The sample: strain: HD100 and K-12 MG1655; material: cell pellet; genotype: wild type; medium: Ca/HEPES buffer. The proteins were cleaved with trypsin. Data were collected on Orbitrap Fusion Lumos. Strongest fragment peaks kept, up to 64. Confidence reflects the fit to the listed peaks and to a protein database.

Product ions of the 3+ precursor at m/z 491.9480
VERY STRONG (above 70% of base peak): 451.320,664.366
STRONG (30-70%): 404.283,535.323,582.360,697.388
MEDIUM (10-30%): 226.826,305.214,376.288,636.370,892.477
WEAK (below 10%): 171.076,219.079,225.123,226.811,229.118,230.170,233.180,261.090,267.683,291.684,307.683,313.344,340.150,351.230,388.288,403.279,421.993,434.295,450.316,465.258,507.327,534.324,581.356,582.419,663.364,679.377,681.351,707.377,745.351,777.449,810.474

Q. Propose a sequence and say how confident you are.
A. (+304.21)-VMELDMK(+304.21) (confidence 99%)

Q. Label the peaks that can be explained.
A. int LD at 229.12, int ME at 261.09, y2²⁺ at 291.68, tag ion at 305.21, a1 at 376.29, b1 at 404.28, y1-NH3 at 434.30, y1 at 451.32, a2 at 507.33, b2 at 535.32, y2 at 582.36, a3 at 636.37, b3 at 664.37, y3-H2O at 679.38, y3 at 697.39, b4 at 777.45, y4 at 810.47, b5 at 892.48

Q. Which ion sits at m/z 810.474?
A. The signal at m/z 810.474 is annotated y4: the last 4 residues (LDMK), charge 1+.